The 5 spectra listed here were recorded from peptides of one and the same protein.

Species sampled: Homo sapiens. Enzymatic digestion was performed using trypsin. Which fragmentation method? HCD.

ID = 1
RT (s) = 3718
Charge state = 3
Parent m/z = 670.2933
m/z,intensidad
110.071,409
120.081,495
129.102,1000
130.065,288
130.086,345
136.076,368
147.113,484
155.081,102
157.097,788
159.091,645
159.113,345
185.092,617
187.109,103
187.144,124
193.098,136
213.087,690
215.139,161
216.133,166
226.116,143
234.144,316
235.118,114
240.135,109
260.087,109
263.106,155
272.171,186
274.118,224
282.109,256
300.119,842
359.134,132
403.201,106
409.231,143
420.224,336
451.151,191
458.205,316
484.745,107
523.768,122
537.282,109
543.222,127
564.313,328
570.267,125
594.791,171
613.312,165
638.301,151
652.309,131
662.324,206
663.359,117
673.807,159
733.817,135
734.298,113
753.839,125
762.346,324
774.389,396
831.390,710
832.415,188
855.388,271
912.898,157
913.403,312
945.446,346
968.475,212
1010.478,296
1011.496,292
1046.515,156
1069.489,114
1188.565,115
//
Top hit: SPDWGYDDKNGPEQWSK (0.99)
Interpreted peaks: 147.113 y1 | 234.144 y2 | 420.224 y3 | 774.389 y6 | 831.390 y7 | 945.446 y8 | 537.282 y9++ | 1188.565 y10 | 594.791 y10++ | 652.309 y11++ | 733.817 y12++ | 762.346 y13++ | 855.388 y14++ | 912.898 y15++ | 185.092 b2 | 300.119 b3 | 543.222 b5 | 129.102 y1-H2O | 130.086 y1-NH3 | 216.133 y2-H2O | 403.201 y3-NH3 | 753.839 y13-NH3++ | 282.109 b3-H2O | 157.097 a2 | 155.081 internal-GP | 213.087 internal-PD | 274.118 internal-WS | 359.134 internal-DWG | 451.151 internal-GYDD | 136.076 Y immonium | 159.091 W immonium | 913.403 y15++ 13C

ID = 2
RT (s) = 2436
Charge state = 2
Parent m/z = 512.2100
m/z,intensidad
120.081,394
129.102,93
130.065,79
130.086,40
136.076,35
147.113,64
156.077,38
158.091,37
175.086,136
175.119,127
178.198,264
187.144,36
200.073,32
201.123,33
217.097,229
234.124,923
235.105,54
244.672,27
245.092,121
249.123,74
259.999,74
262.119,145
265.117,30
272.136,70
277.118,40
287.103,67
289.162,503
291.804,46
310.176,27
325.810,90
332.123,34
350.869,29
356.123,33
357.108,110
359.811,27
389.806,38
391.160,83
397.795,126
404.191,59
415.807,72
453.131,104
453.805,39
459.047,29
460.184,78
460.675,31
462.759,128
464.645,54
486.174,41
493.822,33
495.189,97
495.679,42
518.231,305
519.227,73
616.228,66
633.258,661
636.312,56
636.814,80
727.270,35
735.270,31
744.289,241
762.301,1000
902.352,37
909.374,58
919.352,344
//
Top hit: NFEDNDNR (0.99)
Interpreted peaks: 175.119 y1 | 289.162 y2 | 404.191 y3 | 518.231 y4 | 633.258 y5 | 762.301 y6 | 909.374 y7 | 262.119 b2 | 391.160 b3 | 158.091 y1-NH3 | 272.136 y2-NH3 | 616.228 y5-NH3 | 744.289 y6-H2O | 245.092 b2-NH3 | 234.124 a2 | 249.123 internal-FE-CO | 277.118 internal-FE | 120.081 F immonium

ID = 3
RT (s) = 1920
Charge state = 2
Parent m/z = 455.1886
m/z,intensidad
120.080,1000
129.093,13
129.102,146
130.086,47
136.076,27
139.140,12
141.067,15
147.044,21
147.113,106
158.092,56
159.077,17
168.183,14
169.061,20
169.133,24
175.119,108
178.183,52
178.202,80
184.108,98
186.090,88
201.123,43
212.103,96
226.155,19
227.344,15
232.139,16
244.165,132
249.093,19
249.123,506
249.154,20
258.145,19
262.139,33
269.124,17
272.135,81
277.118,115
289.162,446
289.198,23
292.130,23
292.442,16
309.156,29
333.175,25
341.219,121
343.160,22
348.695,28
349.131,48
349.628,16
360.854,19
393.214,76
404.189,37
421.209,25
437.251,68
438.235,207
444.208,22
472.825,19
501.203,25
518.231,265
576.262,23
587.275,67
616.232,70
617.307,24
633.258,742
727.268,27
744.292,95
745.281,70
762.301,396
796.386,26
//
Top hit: FEDNDNR (0.99)
Interpreted peaks: 175.119 y1 | 289.162 y2 | 404.189 y3 | 518.231 y4 | 633.258 y5 | 762.301 y6 | 277.118 b2 | 158.092 y1-NH3 | 272.135 y2-NH3 | 501.203 y4-NH3 | 616.232 y5-NH3 | 744.292 y6-H2O | 745.281 y6-NH3 | 249.123 a2 | 120.080 F immonium

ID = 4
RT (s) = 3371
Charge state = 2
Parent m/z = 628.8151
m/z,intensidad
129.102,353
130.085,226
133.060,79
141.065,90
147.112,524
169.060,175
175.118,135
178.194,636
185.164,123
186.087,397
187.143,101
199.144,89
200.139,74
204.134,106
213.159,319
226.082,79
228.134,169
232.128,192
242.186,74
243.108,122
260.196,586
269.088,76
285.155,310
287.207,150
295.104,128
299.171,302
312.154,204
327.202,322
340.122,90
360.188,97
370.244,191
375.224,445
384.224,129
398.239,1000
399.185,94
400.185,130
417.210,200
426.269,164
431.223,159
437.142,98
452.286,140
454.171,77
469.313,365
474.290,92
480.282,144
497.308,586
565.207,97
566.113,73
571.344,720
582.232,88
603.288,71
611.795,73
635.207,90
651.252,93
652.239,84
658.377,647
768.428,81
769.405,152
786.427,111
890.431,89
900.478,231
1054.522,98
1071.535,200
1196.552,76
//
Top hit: ANGNNQSPVDIK (0.99)
Interpreted peaks: 147.112 y1 | 260.196 y2 | 375.224 y3 | 474.290 y4 | 571.344 y5 | 658.377 y6 | 786.427 y7 | 900.478 y8 | 1071.535 y10 | 186.087 b2 | 243.108 b3 | 129.102 y1-H2O | 130.085 y1-NH3 | 242.186 y2-H2O | 768.428 y7-H2O | 769.405 y7-NH3 | 1054.522 y10-NH3 | 169.060 b2-NH3 | 226.082 b3-NH3 | 340.122 b4-NH3 | 454.171 b5-NH3 | 582.232 b6-NH3 | 312.154 internal-PVD | 399.185 internal-SPVD

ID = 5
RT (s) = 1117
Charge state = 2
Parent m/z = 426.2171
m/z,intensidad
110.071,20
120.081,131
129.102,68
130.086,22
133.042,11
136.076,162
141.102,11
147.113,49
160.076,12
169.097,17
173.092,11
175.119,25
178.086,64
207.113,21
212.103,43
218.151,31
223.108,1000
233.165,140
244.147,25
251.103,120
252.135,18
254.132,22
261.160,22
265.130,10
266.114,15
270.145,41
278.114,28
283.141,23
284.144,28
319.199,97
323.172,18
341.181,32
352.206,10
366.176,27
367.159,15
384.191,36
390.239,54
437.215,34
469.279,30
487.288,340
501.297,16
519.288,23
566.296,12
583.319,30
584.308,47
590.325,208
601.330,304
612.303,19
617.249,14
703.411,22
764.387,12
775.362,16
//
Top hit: SYNPATAK (0.99)
Interpreted peaks: 147.113 y1 | 218.151 y2 | 319.199 y3 | 390.239 y4 | 487.288 y5 | 244.147 y5++ | 601.330 y6 | 764.387 y7 | 251.103 b2 | 129.102 y1-H2O | 130.086 y1-NH3 | 469.279 y5-H2O | 583.319 y6-H2O | 584.308 y6-NH3 | 617.249 b6-NH3 | 223.108 a2 | 141.102 internal-PA-CO | 169.097 internal-PA | 173.092 internal-AT | 212.103 internal-NP | 252.135 internal-PAT-H2O | 270.145 internal-PAT | 278.114 internal-YN | 283.141 internal-NPA | 341.181 internal-PATA | 384.191 internal-NPAT | 136.076 Y immonium

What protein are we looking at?
Carbonic anhydrase 1 (CA1, P00915).

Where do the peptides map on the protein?
SPDWGYDDKNGPEQWSK (3-19), ANGNNQSPVDIK (24-35), SYNPATAK (51-58), NFEDNDNR (70-77), FEDNDNR (71-77).

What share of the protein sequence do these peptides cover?
Residue count: 45 covered of 261 total (17%).